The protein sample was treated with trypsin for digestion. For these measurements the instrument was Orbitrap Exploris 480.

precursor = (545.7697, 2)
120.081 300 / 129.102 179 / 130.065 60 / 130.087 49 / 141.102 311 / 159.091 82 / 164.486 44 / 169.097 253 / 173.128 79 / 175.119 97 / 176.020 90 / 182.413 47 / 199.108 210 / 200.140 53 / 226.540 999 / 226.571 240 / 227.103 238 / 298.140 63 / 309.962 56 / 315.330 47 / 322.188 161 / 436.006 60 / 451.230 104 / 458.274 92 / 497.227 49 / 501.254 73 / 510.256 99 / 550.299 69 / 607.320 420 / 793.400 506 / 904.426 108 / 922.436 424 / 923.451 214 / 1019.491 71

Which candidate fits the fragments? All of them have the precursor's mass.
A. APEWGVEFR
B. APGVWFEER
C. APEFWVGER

A

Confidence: very strong, 99%
Labelled peaks:
y6: 793.400
y7: 922.436
y5: 607.320
a2: 141.102
imm. F: 120.081
b2: 169.097
internal-PE: 227.103
internal-PE-CO: 199.108
y2: 322.188
y7-H2O: 904.426
y3: 451.230
y8^2: 510.256
y1: 175.119
imm. W: 159.091
y8: 1019.491
y4: 550.299
b3: 298.140